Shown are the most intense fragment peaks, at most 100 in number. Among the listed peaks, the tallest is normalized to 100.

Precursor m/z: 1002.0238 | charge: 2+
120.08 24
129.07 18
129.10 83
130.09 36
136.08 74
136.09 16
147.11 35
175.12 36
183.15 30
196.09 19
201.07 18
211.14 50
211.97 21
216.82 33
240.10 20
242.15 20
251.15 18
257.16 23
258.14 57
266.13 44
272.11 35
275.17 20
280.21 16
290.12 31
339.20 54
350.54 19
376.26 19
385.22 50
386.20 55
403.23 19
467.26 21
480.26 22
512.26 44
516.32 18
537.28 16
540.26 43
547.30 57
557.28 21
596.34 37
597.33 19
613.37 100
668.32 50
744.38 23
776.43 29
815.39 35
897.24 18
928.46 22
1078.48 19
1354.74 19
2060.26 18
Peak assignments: [(147.11, "y1 +K"), (275.17, "y2 +Q"), (403.23, "y3 +Q"), (516.32, "y4 +L"), (613.37, "y5 +P"), (776.43, "y6 +Y"), (290.12, "b3 +MSA"), (540.26, "b5 +LH"), (668.32, "b6 +Q"), (815.39, "b7 +F"), (928.46, "b8 +L"), (744.38, "b13^2"), (129.10, "y1-H2O"), (130.09, "y1-NH3"), (257.16, "y2-H2O"), (258.14, "y2-NH3"), (385.22, "y3-H2O"), (386.20, "y3-NH3"), (596.34, "y5-NH3"), (201.07, "b2-H2O"), (272.11, "b3-H2O"), (512.26, "a5"), (183.15, "PL-CO internal"), (211.14, "PL internal"), (242.15, "LQ internal"), (251.15, "LH internal"), (266.13, "HQ internal"), (339.20, "PLQ internal"), (467.26, "PLQQ internal"), (120.08, "F immonium"), (136.08, "Y immonium")]
Assignment: MSALHQFLGLEYPLQQK
Certainty: 99%
Other candidates: none found
Mods: none
Elemental formula: C92H143N23O25S
Calculated monoisotopic mass: 2002.0346 Da
Precursor mass error: -0.8 ppm
Matched intensity: 74%
Bond coverage: 11 of 16
Species: Proteus mirabilis
Residues the ladder does not order: M1-A3, L4-H5, G9-E11

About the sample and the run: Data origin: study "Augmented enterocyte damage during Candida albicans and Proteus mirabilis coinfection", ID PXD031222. The study's record names Candida albicans and Proteus mirabilis HI4320. Sample conditions: strain: HI4320; medium: KBM cell culture medium; treatment: none (unconditioned medium); time: 5 h. Proteolytic enzyme: trypsin. Instrument used: Q Exactive HF.